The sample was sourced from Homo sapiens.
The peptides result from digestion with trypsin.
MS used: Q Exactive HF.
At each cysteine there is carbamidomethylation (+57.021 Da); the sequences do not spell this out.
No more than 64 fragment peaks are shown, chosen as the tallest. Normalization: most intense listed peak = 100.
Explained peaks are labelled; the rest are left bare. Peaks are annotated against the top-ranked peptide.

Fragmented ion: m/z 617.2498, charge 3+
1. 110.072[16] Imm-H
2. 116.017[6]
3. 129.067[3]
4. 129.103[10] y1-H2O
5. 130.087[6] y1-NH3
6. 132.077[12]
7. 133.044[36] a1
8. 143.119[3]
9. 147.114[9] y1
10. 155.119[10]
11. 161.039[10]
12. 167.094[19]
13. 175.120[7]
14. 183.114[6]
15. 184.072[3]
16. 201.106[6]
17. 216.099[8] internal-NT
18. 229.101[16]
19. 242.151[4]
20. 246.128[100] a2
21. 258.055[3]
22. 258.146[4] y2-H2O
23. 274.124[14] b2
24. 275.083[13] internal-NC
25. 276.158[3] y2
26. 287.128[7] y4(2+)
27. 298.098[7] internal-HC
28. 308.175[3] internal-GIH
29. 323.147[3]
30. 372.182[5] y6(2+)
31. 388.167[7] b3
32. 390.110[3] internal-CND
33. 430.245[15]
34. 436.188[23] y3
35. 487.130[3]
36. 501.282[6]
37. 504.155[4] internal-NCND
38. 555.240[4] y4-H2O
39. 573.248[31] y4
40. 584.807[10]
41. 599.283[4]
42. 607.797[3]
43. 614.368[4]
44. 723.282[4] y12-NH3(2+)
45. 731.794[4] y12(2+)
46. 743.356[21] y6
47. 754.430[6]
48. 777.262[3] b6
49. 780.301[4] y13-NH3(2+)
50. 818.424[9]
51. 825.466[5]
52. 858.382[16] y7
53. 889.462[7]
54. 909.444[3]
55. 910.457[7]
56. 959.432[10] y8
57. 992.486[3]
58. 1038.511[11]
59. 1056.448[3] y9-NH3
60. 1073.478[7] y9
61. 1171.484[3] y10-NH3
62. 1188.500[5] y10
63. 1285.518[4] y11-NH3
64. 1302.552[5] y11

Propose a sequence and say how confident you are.
CLNCNDNTDGIHCEK (confident)

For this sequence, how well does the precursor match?
Theory gives m/z 617.2469; the error is then +4.7 ppm.

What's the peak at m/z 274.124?
m/z 274.124 = b2; the first 2 residues (CL), charge 1+.

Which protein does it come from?
Laminin subunit gamma-2 (LAMC2, Q13753), residues 53 to 67.

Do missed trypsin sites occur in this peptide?
It has none.